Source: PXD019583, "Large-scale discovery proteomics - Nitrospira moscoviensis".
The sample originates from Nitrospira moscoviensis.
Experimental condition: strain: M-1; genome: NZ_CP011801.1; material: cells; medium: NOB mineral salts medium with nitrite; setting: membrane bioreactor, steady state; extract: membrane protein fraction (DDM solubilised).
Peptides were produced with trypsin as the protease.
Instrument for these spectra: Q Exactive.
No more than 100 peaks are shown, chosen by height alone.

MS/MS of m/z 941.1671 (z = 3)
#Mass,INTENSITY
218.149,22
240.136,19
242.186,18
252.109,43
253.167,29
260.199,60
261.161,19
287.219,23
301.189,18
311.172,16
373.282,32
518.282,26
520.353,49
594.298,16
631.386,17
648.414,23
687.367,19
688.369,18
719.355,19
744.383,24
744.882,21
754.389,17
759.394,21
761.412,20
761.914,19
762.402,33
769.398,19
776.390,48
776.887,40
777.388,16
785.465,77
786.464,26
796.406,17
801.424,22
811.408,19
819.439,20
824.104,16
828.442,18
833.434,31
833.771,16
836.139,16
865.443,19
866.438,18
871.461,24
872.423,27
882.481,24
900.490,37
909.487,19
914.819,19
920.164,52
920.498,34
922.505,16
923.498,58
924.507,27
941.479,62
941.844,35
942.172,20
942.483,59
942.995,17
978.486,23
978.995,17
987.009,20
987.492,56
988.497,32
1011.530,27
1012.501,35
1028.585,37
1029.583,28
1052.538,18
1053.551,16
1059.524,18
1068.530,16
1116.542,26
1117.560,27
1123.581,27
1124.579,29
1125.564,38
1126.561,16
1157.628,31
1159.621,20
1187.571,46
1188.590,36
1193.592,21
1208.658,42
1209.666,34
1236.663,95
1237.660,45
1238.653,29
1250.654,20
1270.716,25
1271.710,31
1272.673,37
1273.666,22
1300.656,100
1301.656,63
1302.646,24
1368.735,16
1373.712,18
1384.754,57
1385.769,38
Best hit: IRTM[Oxidation]PGSLDEALHNLEKDHQFLLK - 0.99
Mods: oxidation on M4
Monoisotopic mass: 2820.4592 Da
Error: +7.2 ppm
Backbone bonds with an ion: 16 of 23
Taxon: Nitrospira moscoviensis
Neutral mass: 2820.479 Da
Interpreted peaks: y2-H2O at 242.19 | b2-NH3 at 253.17 | y2 at 260.20 | y3 at 373.28 | b4 at 518.28 | y4 at 520.35 | b11 2+ at 594.30 | y5-NH3 at 631.39 | y5 at 648.41 | b13 2+ at 719.36 | b7 at 759.39 | y12 2+ at 761.41 | y12 2+ M+1 at 761.91 | b14 2+ at 776.39 | b14 2+ M+1 at 776.89 | b14 2+ M+2 at 777.39 | y6 at 785.47 | y6 M+1 at 786.46 | y7-H2O at 882.48 | y7 at 900.49 | y15-NH3 2+ at 909.49 | b9-CH4SO at 923.50 | b9-CH4SO M+1 at 924.51 | b9 at 987.49 | b9 M+1 at 988.50 | y8 at 1028.59 | y8 M+1 at 1029.58 | b10-CH4SO at 1052.54 | b10-CH4SO M+1 at 1053.55 | b10 at 1116.54 | b11-CH4SO at 1123.58 | b11-CH4SO M+1 at 1124.58 | y9 at 1157.63 | b11 at 1187.57 | b12-CH4SO at 1236.66 | b12-CH4SO M+1 at 1237.66 | b12-CH4SO M+2 at 1238.65 | y10 at 1270.72 | y10 M+1 at 1271.71 | b12 at 1300.66 | b12 M+1 at 1301.66 | b13-CH4SO at 1373.71 | y11 at 1384.75 | y11 M+1 at 1385.77